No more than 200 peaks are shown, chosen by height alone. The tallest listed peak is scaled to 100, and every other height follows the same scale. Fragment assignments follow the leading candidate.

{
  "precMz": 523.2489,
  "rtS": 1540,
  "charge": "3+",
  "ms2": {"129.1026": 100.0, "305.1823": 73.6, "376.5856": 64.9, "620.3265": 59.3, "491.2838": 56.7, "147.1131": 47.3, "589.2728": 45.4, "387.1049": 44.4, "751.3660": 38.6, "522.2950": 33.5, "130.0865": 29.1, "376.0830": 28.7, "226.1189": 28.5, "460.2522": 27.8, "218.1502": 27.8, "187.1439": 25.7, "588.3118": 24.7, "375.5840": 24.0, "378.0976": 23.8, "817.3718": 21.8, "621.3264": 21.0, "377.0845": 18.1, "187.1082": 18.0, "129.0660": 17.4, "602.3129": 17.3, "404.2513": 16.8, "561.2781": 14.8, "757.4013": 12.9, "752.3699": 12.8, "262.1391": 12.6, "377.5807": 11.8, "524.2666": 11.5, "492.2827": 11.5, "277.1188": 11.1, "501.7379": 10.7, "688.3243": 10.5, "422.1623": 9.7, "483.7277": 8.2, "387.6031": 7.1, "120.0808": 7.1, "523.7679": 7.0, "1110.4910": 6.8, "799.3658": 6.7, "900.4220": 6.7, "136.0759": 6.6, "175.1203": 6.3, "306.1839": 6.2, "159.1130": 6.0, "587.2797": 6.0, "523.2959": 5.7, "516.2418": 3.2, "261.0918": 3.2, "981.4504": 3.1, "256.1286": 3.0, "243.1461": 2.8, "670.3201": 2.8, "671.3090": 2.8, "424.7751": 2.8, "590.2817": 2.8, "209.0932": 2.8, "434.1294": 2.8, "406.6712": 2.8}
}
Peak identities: y1 +K = 147.1131; y2 +A = 218.1502; y3 +S = 305.1823; y4 +V = 404.2513; y5 +S = 491.2838; y6 +E = 620.3265; y7 +M = 751.3660; y9 +TE = 981.4504; y10 +E = 1110.4910; b2 +AG = 129.0660; b6 = 587.2797; b7 +T = 688.3243; b8 +E = 817.3718; y1-H2O = 129.1026; y1-NH3 = 130.0865; y6-H2O = 602.3129; b7-H2O = 670.3201; b8-H2O = 799.3658; int(SV-CO) = 159.1130; int(SV) = 187.1082; int(NK) = 243.1461; int(EM) = 261.0918; y3 13C = 306.1839; y5 13C = 492.2827; y6 13C = 621.3264; y7 13C = 752.3699
Peptide: AGSNKETEMESVSAK (confidence 99%)
Modifications: none
Matched intensity: 53%
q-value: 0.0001
Order taken from the database: A1-G2, S3-K5

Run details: The sample was prepared from Arabidopsis thaliana. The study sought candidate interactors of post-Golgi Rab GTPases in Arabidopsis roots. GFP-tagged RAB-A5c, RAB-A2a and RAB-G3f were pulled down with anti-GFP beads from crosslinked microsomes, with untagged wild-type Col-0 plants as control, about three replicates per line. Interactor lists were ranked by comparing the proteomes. Proteins were subjected to digestion with trypsin. Instrument used: Q Exactive.